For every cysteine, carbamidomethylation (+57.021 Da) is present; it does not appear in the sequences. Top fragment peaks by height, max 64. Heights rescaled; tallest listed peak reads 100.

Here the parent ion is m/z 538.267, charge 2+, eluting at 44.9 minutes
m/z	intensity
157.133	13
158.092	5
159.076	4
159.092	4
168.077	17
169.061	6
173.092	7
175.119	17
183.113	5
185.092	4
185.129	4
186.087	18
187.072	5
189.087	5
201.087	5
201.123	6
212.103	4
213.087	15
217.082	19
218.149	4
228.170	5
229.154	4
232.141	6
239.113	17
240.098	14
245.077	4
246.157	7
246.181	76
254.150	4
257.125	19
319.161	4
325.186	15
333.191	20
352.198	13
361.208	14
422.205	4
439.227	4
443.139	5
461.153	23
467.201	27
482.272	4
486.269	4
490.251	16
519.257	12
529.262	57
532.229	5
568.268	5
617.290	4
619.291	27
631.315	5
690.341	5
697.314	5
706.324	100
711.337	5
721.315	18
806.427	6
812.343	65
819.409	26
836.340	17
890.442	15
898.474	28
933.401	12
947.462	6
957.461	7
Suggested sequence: QGALSEEDVK [0.99]
Mods: none
Calculated monoisotopic mass: 1074.5193 Da
Matched intensity: 68%
Backbone bonds with an ion: 8 of 9
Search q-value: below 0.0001
Taxon: Ruegeria pomeroyi
Neutral mass: 1074.519 Da
Ions assigned: 706.324: y6; 246.181: y2; 812.343: b8-H2O; 529.262: precursor-H2O++; 619.291: y5; 819.409: y7; 461.153: internal-SEED; 257.125: b3; 217.082: internal-SE; 186.087: b2; 168.077: b2-H2O; 239.113: b3-H2O; 490.251: y4; 890.442: y8; 240.098: b3-NH3; 361.208: y3; 157.133: internal-AL-CO; 352.198: b4-H2O; 947.462: y9; 169.061: b2-NH3; 201.123: internal-LS; 158.092: a2; 568.268: b6-H2O; 183.113: internal-LS-H2O; 189.087: internal-SE-CO; 228.170: y2-H2O; 697.314: b7-H2O; 245.077: internal-ED; 185.129: internal-AL; 229.154: y2-NH3; 439.227: b5-H2O

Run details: Organisms in this study: Alteromonas macleodii and Ruegeria pomeroyi DSS-3. Experimental condition: strain: DSS-3; material: cells; medium: acetate. Proteins were cut into peptides with trypsin. Spectra from Orbitrap Fusion.